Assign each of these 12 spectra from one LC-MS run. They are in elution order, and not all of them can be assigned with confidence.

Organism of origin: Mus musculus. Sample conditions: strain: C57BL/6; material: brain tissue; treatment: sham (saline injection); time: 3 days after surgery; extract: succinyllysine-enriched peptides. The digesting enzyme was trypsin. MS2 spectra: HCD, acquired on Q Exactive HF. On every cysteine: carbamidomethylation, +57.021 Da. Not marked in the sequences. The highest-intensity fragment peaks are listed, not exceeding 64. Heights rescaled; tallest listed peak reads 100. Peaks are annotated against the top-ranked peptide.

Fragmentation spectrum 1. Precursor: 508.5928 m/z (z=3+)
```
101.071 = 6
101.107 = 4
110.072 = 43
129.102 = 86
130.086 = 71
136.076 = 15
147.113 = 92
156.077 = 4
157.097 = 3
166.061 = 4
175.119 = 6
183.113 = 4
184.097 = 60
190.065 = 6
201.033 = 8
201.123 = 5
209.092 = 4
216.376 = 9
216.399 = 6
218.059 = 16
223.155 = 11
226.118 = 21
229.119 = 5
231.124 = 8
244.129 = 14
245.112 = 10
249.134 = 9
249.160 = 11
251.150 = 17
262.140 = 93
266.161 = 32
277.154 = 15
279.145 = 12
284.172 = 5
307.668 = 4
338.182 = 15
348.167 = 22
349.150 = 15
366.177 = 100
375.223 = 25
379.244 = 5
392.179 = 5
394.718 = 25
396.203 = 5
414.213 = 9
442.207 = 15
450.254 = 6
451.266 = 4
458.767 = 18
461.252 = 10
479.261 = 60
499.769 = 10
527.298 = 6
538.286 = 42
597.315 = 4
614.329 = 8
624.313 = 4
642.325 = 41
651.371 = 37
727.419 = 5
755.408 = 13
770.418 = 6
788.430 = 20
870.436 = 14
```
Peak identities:
* 147.113 = y1
* 129.102 = y1-H2O
* 130.086 = y1-NH3
* 110.072 = imm. H
* 266.161 = y2-H2O
* 218.059 = b2
* 190.065 = a2
* 284.172 = y2
* 379.244 = y3-H2O
* 451.266 = y4-NH3
* 597.315 = y10++
* 101.107 = imm. K
Candidates: {"GCLATTHSK[Succinyl]AIHK": 0.40, "something else": 0.60}

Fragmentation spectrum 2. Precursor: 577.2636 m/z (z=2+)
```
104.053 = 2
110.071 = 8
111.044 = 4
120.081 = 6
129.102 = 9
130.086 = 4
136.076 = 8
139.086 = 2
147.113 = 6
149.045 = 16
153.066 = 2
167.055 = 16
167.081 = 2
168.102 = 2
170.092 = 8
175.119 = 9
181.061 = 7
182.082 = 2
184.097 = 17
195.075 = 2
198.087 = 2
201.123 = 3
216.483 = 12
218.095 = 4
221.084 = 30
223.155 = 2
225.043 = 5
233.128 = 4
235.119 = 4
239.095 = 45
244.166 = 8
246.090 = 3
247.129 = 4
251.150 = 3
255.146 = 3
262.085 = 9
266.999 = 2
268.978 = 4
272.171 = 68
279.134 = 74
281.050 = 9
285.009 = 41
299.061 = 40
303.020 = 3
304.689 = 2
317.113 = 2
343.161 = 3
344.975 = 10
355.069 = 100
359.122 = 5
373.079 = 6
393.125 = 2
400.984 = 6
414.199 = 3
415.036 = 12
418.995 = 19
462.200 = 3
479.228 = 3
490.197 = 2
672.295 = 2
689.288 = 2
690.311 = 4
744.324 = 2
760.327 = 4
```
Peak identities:
* 279.134 = y2
* 136.076 = imm. Y
* 690.311 = b5
* 462.200 = b4
* 201.123 = b2
* 182.082 = y1
* 104.053 = imm. M
* 744.324 = b6-NH3
* 672.295 = b5-H2O
Candidates: {"LSM[Oxidation]NK[Succinyl]ANPY": 0.40, "something else": 0.60}

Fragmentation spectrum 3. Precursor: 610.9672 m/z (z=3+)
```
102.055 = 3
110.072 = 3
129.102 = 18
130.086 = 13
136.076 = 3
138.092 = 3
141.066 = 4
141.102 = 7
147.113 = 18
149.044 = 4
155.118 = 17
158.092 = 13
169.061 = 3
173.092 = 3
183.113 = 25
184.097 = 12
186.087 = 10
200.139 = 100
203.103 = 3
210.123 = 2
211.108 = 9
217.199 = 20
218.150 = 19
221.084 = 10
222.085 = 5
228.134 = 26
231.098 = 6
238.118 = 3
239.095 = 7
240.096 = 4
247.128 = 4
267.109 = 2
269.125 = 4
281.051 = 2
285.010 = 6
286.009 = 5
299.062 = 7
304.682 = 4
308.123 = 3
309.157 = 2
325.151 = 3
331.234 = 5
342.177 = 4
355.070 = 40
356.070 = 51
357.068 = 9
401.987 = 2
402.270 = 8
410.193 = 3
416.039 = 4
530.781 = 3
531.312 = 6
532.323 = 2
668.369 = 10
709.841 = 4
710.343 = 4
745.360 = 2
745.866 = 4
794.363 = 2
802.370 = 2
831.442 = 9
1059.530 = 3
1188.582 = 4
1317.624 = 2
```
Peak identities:
* 200.139 = a2
* 228.134 = b2
* 218.150 = y2
* 147.113 = y1
* 129.102 = y1-H2O
* 130.086 = y1-NH3
* 158.092 = internal NA-CO
* 186.087 = internal NA
* 668.369 = y6
* 831.442 = y7
* 211.108 = b2-NH3
* 402.270 = y4
* 531.312 = y5
* 231.098 = internal TE
* 331.234 = y3
* 342.177 = b3
* 1188.582 = y9
* 710.343 = y11++ 13C
* 709.841 = y11++
* 1059.530 = y8
* 102.055 = imm. E
* 110.072 = imm. H
* 325.151 = b3-NH3
* 173.092 = internal AT
* 203.103 = internal TE-CO
* 136.076 = imm. Y
* 802.370 = y13++
* 1317.624 = y10
* 210.123 = b2-H2O
* 745.360 = y12++
* 267.109 = internal HE
Candidates: {"NLNATEEK[Succinyl]YHEALAK": 0.90}
Precursor mass error: +0.1 ppm | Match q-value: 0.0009 | Protein match: Superoxide dismutase [Mn], mitochondrial (Sod2, P09671)

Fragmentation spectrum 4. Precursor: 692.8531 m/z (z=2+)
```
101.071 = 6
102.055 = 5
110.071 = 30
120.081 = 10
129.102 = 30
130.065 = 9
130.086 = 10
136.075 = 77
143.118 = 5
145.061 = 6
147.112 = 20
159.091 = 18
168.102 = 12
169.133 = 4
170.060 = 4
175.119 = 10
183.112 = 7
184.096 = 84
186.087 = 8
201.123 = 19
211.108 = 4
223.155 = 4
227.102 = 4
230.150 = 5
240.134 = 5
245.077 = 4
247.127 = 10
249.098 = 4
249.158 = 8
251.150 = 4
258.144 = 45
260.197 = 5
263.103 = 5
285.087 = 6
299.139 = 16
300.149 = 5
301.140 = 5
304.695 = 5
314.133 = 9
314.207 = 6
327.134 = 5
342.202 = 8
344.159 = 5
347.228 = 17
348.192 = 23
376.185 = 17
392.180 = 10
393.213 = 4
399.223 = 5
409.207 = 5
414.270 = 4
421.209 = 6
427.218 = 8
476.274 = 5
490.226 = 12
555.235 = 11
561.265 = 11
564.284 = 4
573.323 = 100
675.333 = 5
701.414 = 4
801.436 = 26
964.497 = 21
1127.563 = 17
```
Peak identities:
* 573.323 = y5
* 136.075 = imm. Y
* 258.144 = b3
* 129.102 = y1-H2O
* 801.436 = y6
* 964.497 = y7
* 147.112 = y1
* 201.123 = internal SL
* 1127.563 = y8
* 347.228 = y3
* 299.139 = internal YY-CO
* 392.180 = internal YK[Succinyl]
* 130.086 = y1-NH3
* 314.133 = internal PES
* 427.218 = internal PESL
* 183.112 = internal SL-H2O
* 421.209 = b4
* 145.061 = b2
* 260.197 = y2
* 230.150 = a3
* 327.134 = internal YY
* 102.055 = imm. E
* 476.274 = y4
* 240.134 = b3-H2O
* 227.102 = internal PE
* 393.213 = a4
* 564.284 = y8++
Candidates: {"SGIYYK[Succinyl]PESLK": 0.90}
Precursor mass error: -0.4 ppm | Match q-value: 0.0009 | Protein match: L-2-hydroxyglutarate dehydrogenase, mitochondrial (L2hgdh, Q91YP0)

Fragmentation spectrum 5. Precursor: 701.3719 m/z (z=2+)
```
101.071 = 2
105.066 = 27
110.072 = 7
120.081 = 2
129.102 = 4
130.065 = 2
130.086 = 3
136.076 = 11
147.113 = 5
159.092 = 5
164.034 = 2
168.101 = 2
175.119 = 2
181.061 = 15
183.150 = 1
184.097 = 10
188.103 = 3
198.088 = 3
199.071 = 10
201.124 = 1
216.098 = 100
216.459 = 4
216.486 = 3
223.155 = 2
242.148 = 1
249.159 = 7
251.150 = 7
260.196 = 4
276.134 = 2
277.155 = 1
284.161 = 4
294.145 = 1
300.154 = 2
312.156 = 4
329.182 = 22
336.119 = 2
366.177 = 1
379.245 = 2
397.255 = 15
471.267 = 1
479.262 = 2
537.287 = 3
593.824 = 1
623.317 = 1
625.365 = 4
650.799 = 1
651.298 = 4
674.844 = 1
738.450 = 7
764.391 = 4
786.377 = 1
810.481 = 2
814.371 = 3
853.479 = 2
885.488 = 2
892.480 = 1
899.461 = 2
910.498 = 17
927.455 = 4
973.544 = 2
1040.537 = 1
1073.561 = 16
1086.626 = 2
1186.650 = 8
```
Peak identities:
* 216.098 = b2
* 329.182 = b3
* 910.498 = y7
* 1073.561 = y8
* 397.255 = y3
* 136.076 = imm. Y
* 199.071 = b2-NH3
* 1186.650 = y9
* 251.150 = internal HL
* 249.159 = internal LY-CO
* 110.072 = imm. H
* 738.450 = y5
* 147.113 = y1
* 129.102 = y1-H2O
* 625.365 = y4
* 260.196 = y2
* 312.156 = b3-NH3
* 188.103 = a2
* 130.086 = y1-NH3
* 537.287 = y8++
* 198.088 = b2-H2O
* 853.479 = y6
* 223.155 = internal HL-CO
* 101.071 = imm. Q
* 479.262 = internal LK[Succinyl]H
* 379.245 = y3-H2O
* 336.119 = internal YGD
* 277.155 = internal LY
* 366.177 = internal K[Succinyl]H
* 892.480 = y7-H2O
* 593.824 = y9++
* 242.148 = internal QL
Candidates: {"SQLYGDLK[Succinyl]HLK": 0.90}
Precursor mass error: -0.5 ppm | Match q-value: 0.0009 | Protein match: Succinate dehydrogenase [ubiquinone] flavoprotein subunit, mitochondrial (Sdha, Q8K2B3)

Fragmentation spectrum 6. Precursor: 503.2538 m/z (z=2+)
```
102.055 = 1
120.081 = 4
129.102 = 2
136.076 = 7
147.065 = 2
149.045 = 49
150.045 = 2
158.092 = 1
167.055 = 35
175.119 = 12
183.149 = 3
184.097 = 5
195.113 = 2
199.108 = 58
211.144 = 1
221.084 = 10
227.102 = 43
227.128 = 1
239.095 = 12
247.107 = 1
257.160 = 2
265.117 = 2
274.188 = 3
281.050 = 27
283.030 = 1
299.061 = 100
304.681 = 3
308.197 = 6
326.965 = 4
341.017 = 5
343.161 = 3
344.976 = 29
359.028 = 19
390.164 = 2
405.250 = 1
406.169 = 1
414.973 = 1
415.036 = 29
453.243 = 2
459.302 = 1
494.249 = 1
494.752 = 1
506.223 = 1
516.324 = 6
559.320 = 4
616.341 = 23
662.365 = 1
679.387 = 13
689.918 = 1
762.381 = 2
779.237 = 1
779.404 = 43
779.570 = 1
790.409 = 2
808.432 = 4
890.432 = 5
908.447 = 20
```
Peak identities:
* 199.108 = a2
* 227.102 = b2
* 779.404 = y6
* 616.341 = y5
* 908.447 = y7
* 175.119 = y1
* 136.076 = imm. Y
* 890.432 = y7-H2O
* 559.320 = y4
* 274.188 = y2
* 343.161 = internal GGK[Succinyl]
* 390.164 = b3
* 762.381 = y6-NH3
* 257.160 = y2-NH3
* 102.055 = imm. E
* 506.223 = internal YGGK[Succinyl]
* 158.092 = y1-NH3
* 494.752 = precursor-H2O++ 13C
* 494.249 = precursor-H2O++
Candidates: {"PEYGGK[Succinyl]VR": 0.90}
Precursor mass error: +0.3 ppm | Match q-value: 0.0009 | Protein match: ATP synthase peripheral stalk subunit b, mitochondrial (Atp5pb, Q9CQQ7)

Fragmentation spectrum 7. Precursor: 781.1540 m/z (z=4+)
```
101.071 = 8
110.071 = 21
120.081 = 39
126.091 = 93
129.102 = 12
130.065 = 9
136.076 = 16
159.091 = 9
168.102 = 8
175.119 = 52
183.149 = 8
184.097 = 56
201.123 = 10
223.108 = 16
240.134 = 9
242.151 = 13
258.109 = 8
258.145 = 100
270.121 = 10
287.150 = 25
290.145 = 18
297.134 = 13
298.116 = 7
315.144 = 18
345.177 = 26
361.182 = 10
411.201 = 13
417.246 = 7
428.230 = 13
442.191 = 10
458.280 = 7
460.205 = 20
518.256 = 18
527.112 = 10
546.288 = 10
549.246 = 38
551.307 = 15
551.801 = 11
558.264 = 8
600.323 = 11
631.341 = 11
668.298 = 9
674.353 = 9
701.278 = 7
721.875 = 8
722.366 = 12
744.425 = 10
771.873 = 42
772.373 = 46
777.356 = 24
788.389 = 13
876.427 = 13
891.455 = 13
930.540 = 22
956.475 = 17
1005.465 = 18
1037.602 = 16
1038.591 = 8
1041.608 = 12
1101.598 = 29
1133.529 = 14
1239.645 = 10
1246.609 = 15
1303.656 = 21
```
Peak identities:
* 175.119 = y1
* 110.071 = imm. H
* 956.475 = y8
* 136.076 = imm. Y
* 788.389 = y6
* 546.288 = y4
* 674.353 = y5
* 101.071 = imm. Q
* 417.246 = y3
Candidates: {"LNRPLTLSEK[Succinyl]IVYGHLDDPANQEIER isolated at M+1": 0.40, "something else": 0.60}

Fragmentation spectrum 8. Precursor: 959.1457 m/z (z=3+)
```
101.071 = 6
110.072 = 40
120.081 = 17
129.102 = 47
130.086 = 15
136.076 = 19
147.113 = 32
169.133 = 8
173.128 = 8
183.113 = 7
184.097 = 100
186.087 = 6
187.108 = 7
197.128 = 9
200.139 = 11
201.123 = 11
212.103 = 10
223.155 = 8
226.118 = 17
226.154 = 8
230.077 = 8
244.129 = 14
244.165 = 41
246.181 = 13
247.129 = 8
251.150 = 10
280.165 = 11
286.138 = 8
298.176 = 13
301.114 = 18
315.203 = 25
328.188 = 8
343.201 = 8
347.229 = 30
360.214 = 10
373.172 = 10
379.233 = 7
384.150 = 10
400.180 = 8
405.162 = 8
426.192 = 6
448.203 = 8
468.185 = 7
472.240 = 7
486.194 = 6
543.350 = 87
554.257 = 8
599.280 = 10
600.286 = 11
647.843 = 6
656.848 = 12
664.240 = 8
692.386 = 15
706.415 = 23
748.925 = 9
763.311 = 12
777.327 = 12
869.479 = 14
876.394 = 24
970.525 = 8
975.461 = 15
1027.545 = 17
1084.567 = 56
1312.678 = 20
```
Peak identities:
* 543.350 = y5
* 1084.567 = y10
* 129.102 = y1-H2O
* 147.113 = y1
* 347.229 = y3
* 315.203 = a4
* 706.415 = y6
* 1312.678 = y11
* 136.076 = imm. Y
* 301.114 = internal AND
* 1027.545 = y9
* 226.118 = b3-H2O
* 130.086 = y1-NH3
* 869.479 = y7
* 244.129 = b3
* 298.176 = internal PVT
* 246.181 = y2
* 656.848 = y11++
* 280.165 = internal PVT-H2O
* 373.172 = internal SGVE
* 343.201 = b4
* 286.138 = internal GVE
* 400.180 = internal VAND
* 970.525 = y8
* 187.108 = b2
* 472.240 = b5
* 647.843 = y11-H2O++
Candidates: {"VSGVECM[Oxidation]IVANDATVK[Succinyl]GGTYYPVTVK isolated at M+1": 0.85, "VSGVECM[Oxidation]IVAN[Deamidated]DATVK[Succinyl]GGTYYPVTVK": 0.05}
The 1 Da shift has two readings: isotope or deamidation.
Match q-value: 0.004 | Protein match: Methylcrotonoyl-CoA carboxylase beta chain, mitochondrial (Mccc2, Q3ULD5)

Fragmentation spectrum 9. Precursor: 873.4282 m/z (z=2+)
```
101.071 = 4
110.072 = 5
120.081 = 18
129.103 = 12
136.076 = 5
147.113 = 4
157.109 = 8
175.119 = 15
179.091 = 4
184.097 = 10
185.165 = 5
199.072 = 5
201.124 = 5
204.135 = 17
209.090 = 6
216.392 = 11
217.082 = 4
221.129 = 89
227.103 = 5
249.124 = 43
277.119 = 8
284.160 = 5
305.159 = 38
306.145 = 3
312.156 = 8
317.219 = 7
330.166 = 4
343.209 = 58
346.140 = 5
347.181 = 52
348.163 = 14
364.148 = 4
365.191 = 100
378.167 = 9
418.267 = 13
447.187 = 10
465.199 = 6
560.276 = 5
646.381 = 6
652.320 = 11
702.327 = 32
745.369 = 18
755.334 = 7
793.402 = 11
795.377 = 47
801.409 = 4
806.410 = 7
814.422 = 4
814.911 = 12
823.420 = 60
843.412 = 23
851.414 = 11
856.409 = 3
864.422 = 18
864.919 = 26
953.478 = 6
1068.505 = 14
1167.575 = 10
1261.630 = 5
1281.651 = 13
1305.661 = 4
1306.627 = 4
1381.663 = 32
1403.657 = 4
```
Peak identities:
* 221.129 = a2
* 249.124 = b2
* 864.919 = precursor-NH3++ 13C
* 864.422 = precursor-NH3++
* 120.081 = imm. F
* 204.135 = y2
* 1068.505 = y8
* 418.267 = y4
* 129.103 = y1-H2O
* 1167.575 = y9
* 447.187 = b4-H2O
* 378.167 = b3
* 312.156 = internal ESL-H2O
* 806.410 = y6
* 317.219 = y3
* 465.199 = b4
* 953.478 = y7
* 646.381 = y5
* 560.276 = b5-H2O
* 346.140 = internal FES-H2O
* 147.113 = y1
* 330.166 = internal ESL
* 364.148 = internal FES
Candidates: {"TFESLVDFCK[Succinyl]TLGK isolated at M+1": 0.90}
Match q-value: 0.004 | Protein match: Hydroxyacyl-coenzyme A dehydrogenase, mitochondrial (Hadh, Q61425)

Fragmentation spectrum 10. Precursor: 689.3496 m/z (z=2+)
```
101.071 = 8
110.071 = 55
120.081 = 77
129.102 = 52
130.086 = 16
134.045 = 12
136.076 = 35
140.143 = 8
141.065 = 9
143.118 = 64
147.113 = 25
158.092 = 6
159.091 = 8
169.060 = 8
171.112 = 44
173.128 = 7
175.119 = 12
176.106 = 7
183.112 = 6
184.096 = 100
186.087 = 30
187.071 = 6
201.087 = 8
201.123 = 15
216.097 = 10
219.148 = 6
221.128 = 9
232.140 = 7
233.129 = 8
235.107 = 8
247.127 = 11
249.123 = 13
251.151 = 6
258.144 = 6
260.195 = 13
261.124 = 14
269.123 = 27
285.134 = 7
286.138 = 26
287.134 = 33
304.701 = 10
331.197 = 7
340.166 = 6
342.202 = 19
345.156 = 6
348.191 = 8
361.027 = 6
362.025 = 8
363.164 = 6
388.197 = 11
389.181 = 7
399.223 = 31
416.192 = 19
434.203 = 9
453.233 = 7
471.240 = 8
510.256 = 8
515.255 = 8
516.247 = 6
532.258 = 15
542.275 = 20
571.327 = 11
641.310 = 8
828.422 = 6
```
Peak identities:
* 120.081 = imm. F
* 287.134 = b3
* 399.223 = internal LK[Succinyl]G
* 186.087 = b2
* 269.123 = b3-H2O
* 286.138 = y3-H2O
* 416.192 = b4-H2O
* 532.258 = y4
* 134.045 = y1
* 247.127 = y2
* 434.203 = b4
* 515.255 = b5-H2O
* 348.191 = internal TFV
* 169.060 = b2-NH3
* 345.156 = internal NTF-H2O
* 516.247 = b5-NH3
* 158.092 = a2
* 363.164 = internal NTF
* 828.422 = b8-H2O
Candidates: {"ANTFVAELK[Succinyl]GLD": 0.90}
Precursor mass error: +1.7 ppm | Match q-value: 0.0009 | Protein match: Malate dehydrogenase, mitochondrial (Mdh2, P08249)

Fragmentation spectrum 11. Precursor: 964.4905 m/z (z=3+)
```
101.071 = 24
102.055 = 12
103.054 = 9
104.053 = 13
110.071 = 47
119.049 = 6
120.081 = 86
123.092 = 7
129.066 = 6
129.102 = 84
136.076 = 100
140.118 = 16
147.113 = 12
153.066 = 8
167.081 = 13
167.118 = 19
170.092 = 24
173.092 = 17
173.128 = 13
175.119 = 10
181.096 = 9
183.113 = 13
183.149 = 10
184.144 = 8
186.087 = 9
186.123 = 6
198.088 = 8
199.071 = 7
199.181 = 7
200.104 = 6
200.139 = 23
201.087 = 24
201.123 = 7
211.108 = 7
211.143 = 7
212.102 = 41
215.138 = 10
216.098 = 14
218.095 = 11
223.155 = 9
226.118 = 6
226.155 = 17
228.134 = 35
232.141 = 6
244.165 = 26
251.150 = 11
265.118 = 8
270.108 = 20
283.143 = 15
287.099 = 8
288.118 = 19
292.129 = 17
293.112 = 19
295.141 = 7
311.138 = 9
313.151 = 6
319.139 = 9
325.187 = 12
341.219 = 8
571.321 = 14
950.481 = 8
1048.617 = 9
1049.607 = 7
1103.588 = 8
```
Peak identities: none made
Candidates: none found

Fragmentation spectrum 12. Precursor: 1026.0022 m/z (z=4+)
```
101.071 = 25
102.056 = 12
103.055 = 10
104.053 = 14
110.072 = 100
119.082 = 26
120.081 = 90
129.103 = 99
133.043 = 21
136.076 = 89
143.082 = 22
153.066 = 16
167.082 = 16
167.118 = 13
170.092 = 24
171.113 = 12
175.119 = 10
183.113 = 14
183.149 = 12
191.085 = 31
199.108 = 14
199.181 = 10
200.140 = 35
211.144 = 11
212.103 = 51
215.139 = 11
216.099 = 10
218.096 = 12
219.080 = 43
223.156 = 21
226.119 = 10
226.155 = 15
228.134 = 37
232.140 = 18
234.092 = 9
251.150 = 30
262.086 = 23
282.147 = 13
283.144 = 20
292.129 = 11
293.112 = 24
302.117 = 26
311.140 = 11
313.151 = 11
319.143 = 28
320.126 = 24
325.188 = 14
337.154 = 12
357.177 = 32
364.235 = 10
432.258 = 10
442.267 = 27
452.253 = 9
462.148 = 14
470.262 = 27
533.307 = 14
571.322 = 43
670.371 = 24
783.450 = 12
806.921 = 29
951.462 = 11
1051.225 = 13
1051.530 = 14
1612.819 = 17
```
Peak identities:
* 110.072 = imm. H
* 120.081 = imm. F
* 219.080 = b2
* 357.177 = internal PTTG
* 191.085 = a2
* 806.921 = y13++
* 470.262 = internal PTTGI
* 302.117 = b3-H2O
* 670.371 = y6
* 320.126 = b3
* 133.043 = imm. C(cam)
* 1612.819 = y13
* 533.307 = y5
* 462.148 = b4-H2O
* 104.053 = imm. M
* 783.450 = y7
* 102.056 = imm. E
* 292.129 = a3
* 175.119 = y1
* 432.258 = y4
Candidates: {"SMTCPTTGIPEEMLTHIGSVASSVPLEDFK[Succinyl]IHTGLSR isolated at M+2": 0.40, "something else": 0.60}